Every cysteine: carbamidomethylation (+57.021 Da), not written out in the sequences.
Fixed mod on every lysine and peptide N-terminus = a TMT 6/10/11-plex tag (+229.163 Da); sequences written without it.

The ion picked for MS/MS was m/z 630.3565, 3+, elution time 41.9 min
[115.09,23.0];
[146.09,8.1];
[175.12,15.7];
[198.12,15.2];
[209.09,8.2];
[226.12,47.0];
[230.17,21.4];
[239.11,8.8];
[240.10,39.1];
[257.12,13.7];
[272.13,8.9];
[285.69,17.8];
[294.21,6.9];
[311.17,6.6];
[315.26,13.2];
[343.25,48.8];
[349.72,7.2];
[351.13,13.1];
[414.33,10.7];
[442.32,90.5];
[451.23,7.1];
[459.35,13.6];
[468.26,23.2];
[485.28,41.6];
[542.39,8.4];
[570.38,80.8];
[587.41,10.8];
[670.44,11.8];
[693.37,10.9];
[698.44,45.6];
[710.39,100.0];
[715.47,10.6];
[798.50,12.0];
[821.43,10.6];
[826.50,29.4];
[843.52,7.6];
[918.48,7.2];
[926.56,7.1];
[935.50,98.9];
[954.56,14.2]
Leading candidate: LVQQQQPQPQPVNR
Assignment confidence: very strong, 99%
Next best: none
Precursor mass error: -0.3 ppm
What each peak is:
| m/z | ion |
|---|---|
| 175.12 | y1 |
| 198.12 | QP-CO internal |
| 226.12 | QP internal |
| 230.17 | intact tag |
| 257.12 | QQ internal |
| 272.13 | y2-NH3 |
| 311.17 | PVN internal |
| 315.26 | a1 |
| 343.25 | b1 |
| 414.33 | a2 |
| 442.32 | b2 |
| 451.23 | QPQP internal |
| 468.26 | y8 2+ |
| 485.28 | y4 |
| 542.39 | a3 |
| 570.38 | b3 |
| 670.44 | a4 |
| 693.37 | y6-NH3 |
| 698.44 | b4 |
| 710.39 | y6 |
| 798.50 | a5 |
| 821.43 | y7-NH3 |
| 826.50 | b5 |
| 918.48 | y8-NH3 |
| 926.56 | a6 |
| 935.50 | y8 |
| 954.56 | b6 |

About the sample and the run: The sample was sourced from Drosophila melanogaster. Digestion was done with trypsin. How were the spectra acquired? On Orbitrap Fusion, using HCD.